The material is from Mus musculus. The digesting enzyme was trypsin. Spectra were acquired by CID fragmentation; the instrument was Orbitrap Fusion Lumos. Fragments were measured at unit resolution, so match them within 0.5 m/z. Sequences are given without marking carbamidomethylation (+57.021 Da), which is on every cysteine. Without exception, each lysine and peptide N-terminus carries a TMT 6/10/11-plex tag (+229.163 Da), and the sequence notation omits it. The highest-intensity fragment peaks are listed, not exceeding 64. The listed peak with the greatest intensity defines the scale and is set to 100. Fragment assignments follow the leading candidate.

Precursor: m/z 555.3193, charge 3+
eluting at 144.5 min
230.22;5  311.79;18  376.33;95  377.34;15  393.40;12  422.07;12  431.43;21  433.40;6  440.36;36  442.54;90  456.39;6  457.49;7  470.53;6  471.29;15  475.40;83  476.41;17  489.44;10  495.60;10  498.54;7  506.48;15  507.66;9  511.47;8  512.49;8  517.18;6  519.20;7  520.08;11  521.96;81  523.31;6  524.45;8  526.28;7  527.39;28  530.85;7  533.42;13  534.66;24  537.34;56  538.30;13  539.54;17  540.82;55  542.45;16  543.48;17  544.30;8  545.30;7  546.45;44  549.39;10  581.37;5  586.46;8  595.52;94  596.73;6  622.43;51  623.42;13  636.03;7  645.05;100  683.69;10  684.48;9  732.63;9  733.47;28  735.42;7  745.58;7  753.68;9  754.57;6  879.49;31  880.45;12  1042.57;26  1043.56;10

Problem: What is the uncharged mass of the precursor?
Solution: Mass (neutral) 1662.936 Da, computed as (m/z − 1.00728) × 3.

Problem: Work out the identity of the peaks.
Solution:
  376.33 y1 +K
  475.40 y2 +V
  622.43 y3 +F
  311.79 y3 2+
  422.07 y5 2+ +GY
  506.48 b2 +YI
  735.42 b4 +TQ
  879.49 b6 +SG
  440.36 b6 2+
  1042.57 b7 +Y
  521.96 b7 2+
  595.52 b8 2+ +F
  645.05 b9 2+ +V
  456.39 y6-H2O 2+
  431.43 b6-H2O 2+
  586.46 b8-H2O 2+
  636.03 b9-H2O 2+
  393.40 y4 2+ or b1
  549.39 precursor-H2O 3+
  377.34 y1 iso1
  476.41 y2 iso1
  623.42 y3 iso1
  880.45 b6 iso1
  1043.56 b7 iso1

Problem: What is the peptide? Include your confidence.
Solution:
#1 YITQSGYFVK, secure, 99%

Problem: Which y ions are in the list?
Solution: y1, y2, y3 and y5.

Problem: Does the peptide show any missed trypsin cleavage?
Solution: No missed cleavages.